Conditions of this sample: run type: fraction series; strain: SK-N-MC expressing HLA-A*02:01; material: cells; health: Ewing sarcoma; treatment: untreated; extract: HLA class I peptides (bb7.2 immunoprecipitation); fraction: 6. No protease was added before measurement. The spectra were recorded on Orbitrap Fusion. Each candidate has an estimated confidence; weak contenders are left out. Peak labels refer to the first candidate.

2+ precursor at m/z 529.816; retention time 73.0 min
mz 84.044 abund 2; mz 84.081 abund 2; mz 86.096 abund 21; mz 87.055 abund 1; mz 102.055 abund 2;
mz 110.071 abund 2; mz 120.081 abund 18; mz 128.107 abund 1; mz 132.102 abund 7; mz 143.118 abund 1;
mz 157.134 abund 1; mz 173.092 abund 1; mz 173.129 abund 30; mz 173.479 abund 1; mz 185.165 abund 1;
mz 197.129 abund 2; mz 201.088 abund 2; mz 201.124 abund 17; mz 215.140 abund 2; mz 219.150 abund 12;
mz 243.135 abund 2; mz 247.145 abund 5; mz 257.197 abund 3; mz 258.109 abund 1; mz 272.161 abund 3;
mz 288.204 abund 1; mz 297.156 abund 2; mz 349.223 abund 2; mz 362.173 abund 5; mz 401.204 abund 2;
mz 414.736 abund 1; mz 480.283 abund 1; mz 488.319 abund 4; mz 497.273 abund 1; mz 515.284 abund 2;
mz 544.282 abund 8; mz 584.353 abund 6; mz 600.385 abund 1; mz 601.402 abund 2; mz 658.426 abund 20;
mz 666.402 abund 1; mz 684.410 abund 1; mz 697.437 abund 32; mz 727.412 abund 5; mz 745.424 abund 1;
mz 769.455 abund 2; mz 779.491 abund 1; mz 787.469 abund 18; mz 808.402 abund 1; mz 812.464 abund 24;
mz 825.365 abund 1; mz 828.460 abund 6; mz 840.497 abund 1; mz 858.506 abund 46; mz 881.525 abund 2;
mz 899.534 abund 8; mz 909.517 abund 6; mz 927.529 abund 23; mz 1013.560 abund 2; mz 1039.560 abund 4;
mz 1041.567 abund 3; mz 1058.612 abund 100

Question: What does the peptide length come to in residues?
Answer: It contains 10 residues.

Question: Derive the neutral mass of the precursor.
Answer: The calculation (m/z − 1.00728) × 2 returns 1057.617 Da.

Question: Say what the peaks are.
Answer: 132.102 y(1) +L, 488.319 y(4) +RTV, 601.402 y(5) +L, 658.426 y(6) +G, 787.469 y(7) +E, 858.506 y(8) +A, 201.124 b(2) +SL, 272.161 b(3) +A, 401.204 b(4) +E, 727.412 b(7) +GLR, 828.460 b(8) +T, 414.736 b(8)^2, 927.529 b(9) +V, 769.455 y(7)-H2O, 840.497 y(8)-H2O, 909.517 b(9)-H2O, 173.129 a(2), 899.534 a(9), 173.092 int. AE-CO, 201.088 int. AE, 258.109 int. AEG, 84.044 imm(E-H2O), 86.096 imm(L/I), 102.055 imm(E)

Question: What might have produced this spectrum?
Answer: SLAEGLRTVL [99%]

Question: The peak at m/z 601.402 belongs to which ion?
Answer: Peak at m/z 601.402, assigned y(5): the last 5 residues (LRTVL), charge 1+.

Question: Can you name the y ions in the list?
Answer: y1, y4, y5, y6, y7 and y8.

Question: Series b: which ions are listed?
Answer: b2, b3, b4, b7, b8 and b9.

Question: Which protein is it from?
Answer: 2'-5'-oligoadenylate synthase 3 (OAS3, Q9Y6K5), residues 247 to 256.